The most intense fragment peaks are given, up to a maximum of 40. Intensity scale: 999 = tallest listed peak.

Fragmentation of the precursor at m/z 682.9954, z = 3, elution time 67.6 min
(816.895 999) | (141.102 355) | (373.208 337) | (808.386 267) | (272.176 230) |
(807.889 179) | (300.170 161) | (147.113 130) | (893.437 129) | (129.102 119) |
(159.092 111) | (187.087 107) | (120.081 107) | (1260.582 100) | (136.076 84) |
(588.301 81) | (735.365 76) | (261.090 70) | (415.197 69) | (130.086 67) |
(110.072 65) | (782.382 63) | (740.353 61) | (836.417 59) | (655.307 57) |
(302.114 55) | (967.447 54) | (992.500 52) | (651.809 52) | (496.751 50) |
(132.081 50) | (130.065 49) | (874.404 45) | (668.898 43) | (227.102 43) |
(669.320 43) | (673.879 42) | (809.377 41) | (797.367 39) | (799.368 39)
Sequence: LWDPRTPCNAGTFSQPEK
Conf.: 99%
PTMs: none | Formula: C90H135N25O28S | Precursor mass error: +0.7 ppm | Share of listed intensity explained: 69% | Source protein: Mitotic checkpoint protein BUB3 (Bub3, Q9WVA3) | Residues: 122-139 | Taxon: Mus musculus | Measured neutral mass: 2045.964 Da | Residues whose order the peaks leave open: P4-A10, S14-Q15, P16-E17
Interpreted peaks:
immonium F 120.081
y1-H2O 129.102
y1-NH3 130.086
y1 147.113
immonium W 159.092
int PE 227.102
a2 272.176
b2 300.170
int WD 302.114
y3 373.208
b3 415.197
y5 588.301
y6 735.365
y15-H2O^2 807.889
y15-NH3^2 808.386
y15^2 816.895
y7 836.417
y16^2 874.404
y8 893.437
y17^2 967.447

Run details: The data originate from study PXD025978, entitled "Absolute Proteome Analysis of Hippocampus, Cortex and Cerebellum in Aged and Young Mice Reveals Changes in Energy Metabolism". Sampled organism(s): Mus musculus. Conditions of this sample: strain: C57BL/10J; extract: SDS lysate, MED FASP LysC and trypsin digest. The enzyme used for digestion was trypsin. Note that the data were acquired on Q Exactive HF with HCD fragmentation.